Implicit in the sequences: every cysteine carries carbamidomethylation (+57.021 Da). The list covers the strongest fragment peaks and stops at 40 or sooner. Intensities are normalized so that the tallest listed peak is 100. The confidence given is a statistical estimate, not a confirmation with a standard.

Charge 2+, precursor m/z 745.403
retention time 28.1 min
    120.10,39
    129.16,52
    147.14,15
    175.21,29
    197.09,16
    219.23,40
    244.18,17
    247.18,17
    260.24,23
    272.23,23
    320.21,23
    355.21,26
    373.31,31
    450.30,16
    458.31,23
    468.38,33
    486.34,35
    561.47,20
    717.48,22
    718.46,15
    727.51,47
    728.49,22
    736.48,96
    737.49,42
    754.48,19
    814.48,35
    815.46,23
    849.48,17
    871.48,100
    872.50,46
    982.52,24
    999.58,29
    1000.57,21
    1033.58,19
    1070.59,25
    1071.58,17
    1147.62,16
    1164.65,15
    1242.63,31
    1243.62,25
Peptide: KNDVALIPAGSNYK
Conf.: 90%
Formula: C66H108N18O21; Matched intensity: 10%; Bonds covered: 4 of 13; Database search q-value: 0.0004; Protein match: 3-hydroxyanthranilate 3,4-dioxygenase (A0A913WP72); Location: 269-282; Measured neutral mass: 1488.791 Da; Residues the ladder does not order: K1-V4, A5-L6, P8-Y13
Ion assignments:
m/z 147.14: y1 +K
m/z 849.48: y8
m/z 1033.58: y10 +AL
m/z 754.48: b7
m/z 129.16: y1-H2O

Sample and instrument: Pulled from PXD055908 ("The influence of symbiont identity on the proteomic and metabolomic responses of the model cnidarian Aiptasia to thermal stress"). The sample is from Exaiptasia diaphana. Sample conditions: material: host tissue fraction (symbionts removed). The digest was prepared with trypsin. Spectra from Orbitrap Fusion Lumos, fragmentation method HCD. The fragment scans are low resolution (about ±0.5 m/z).